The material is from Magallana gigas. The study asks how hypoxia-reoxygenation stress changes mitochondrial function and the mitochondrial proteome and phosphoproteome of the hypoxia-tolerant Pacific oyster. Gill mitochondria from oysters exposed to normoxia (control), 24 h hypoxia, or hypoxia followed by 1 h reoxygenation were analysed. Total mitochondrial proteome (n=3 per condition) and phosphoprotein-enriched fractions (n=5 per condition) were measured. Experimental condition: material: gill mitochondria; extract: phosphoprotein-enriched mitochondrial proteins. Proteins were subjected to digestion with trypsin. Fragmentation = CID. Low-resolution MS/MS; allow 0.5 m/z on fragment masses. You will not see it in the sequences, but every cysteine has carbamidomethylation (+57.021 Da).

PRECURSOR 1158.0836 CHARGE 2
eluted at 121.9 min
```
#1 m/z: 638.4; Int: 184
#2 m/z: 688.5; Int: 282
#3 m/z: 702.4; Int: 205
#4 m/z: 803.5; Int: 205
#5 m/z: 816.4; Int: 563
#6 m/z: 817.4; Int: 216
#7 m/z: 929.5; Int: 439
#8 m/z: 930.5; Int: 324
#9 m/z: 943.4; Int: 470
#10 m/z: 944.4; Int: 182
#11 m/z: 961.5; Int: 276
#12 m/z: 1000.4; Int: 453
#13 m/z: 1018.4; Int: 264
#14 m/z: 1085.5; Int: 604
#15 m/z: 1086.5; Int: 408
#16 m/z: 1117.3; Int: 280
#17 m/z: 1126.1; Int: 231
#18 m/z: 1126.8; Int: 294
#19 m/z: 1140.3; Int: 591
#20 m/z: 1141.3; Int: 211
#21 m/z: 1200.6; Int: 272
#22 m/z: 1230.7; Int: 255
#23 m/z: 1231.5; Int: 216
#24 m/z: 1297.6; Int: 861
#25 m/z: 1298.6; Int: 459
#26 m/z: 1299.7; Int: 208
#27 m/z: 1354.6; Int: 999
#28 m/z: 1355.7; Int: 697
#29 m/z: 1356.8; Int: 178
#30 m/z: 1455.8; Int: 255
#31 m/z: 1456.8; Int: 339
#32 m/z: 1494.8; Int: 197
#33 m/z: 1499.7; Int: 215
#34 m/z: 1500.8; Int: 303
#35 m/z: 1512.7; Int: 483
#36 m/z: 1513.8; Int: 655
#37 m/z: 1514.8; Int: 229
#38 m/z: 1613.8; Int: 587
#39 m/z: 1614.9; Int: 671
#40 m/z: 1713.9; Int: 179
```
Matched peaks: 688.5 y(6), 816.4 y(7), 929.5 y(8), 1085.5 y(10), 1200.6 y(11), 1297.6 y(12), 1354.6 y(13), 1455.8 y(14), 1512.7 y(15), 1613.8 y(16), 702.4 b(7), 803.5 b(8), 961.5 b(10), 1018.4 b(11), 1230.7 b(13), 1499.7 b(16), 1494.8 y(15)-H2O, 943.4 b(10)-H2O, 1000.4 b(11)-H2O, 817.4 y(7) 13C, 930.5 y(8) 13C, 944.4 b(10)-H2O 13C, 1086.5 y(10) 13C, 1231.5 b(13) 13C, 1298.6 y(12) 13C, 1355.7 y(13) 13C, 1614.9 y(16) 13C
First choice: GVDLAM(ox)VTGTGPN(deam)GVIQADDVLR [very strong, 98%]
Modified residues: oxidation on M6 and deamidation on N13 | Calculated mass: 2314.1475 Da | Precursor mass error: +2.2 ppm | Bond coverage: 10 of 22 | Observed mass: 2314.153 Da